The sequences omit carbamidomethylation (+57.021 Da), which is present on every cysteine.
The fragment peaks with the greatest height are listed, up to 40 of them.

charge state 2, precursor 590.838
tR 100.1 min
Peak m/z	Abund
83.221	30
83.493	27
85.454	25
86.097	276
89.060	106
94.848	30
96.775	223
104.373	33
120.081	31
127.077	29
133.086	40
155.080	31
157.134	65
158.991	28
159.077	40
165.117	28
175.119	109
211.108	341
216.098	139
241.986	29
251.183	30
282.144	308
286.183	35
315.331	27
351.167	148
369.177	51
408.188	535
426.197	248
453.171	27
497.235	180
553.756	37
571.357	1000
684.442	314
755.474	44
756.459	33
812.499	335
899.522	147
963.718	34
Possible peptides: {"LN(-17.03)ASGALPVLSR": "likely, 75%", "none of these": "long shot, 25%"}
Peak labels:
m/z 175.119: y1 +R
m/z 571.357: y5
m/z 684.442: y6 +L
m/z 755.474: y7 +A
m/z 812.499: y8 +G
m/z 899.522: y9 +S
m/z 211.108: b2 +LN(-17.03)
m/z 282.144: b3 +A
m/z 369.177: b4 +S
m/z 426.197: b5 +G
m/z 497.235: b6 +A
m/z 351.167: b4-H2O
m/z 408.188: b5-H2O
m/z 159.077: internal AS
m/z 216.098: internal ASG
m/z 86.097: imm(L/I)

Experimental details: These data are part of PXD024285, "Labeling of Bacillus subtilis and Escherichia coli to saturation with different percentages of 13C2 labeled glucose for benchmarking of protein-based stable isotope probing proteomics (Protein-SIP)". Species listed for the study: Escherichia coli and Bacillus subtilis subsp. subtilis 6051-HGW. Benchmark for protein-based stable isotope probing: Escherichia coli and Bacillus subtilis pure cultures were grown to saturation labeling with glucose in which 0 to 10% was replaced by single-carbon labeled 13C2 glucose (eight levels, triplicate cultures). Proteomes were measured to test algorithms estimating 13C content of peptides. Cell pellets lysed in SDS/DTT buffer at 95 °C, FASP tryptic digestion; 400-800 ng peptides on C18 precolumn and 50 cm PepMap C18 column, 140 min gradient, Q Exactive Plus, MS1 resolution 70,000, data-dependent MS/MS. The sample: strain: ATCC 6051; material: cells; medium: Bacillus minimal medium with glucose; treatment: glucose-2-13C labeling; dose: 0% 13C2 glucose (natural abundance). Digestion of the proteins employed trypsin. Run on Q Exactive Plus, fragmented with HCD.